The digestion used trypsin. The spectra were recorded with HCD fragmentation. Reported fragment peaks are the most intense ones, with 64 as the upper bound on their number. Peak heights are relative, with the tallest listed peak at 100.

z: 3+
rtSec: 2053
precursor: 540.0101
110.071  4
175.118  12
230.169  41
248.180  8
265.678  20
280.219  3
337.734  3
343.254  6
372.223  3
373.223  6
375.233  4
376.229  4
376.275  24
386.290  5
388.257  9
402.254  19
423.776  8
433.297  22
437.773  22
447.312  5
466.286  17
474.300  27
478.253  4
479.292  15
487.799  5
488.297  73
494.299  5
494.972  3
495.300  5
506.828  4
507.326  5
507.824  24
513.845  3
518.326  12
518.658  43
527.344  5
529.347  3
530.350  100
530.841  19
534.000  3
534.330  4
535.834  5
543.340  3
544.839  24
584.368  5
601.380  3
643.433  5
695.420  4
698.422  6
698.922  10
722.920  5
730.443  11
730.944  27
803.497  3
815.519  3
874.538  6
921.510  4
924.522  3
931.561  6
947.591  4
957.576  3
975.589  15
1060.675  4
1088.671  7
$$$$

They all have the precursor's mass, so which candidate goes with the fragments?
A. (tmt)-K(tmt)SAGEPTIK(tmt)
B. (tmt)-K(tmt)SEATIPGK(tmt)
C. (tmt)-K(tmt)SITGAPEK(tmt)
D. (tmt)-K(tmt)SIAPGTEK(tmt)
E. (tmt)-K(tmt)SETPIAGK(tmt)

B.

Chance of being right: 99%
Annotation: 376.275 = y1 +K(tmt), 433.297 = y2 +G, 530.350 = y3 +P, 265.678 = y3^2, 643.433 = y4 +I, 815.519 = y6 +AT, 337.734 = b2^2 +(tmt)-K(tmt)S, 803.497 = b3 +E, 402.254 = b3^2, 874.538 = b4 +A, 437.773 = b4^2, 975.589 = b5 +T, 488.297 = b5^2, 1088.671 = b6 +I, 544.839 = b6^2, 957.576 = b5-H2O, 479.292 = b5-H2O^2, 535.834 = b6-H2O^2, 947.591 = a5, 1060.675 = a6, 534.330 = prec-NH3^3, 230.169 = intact tag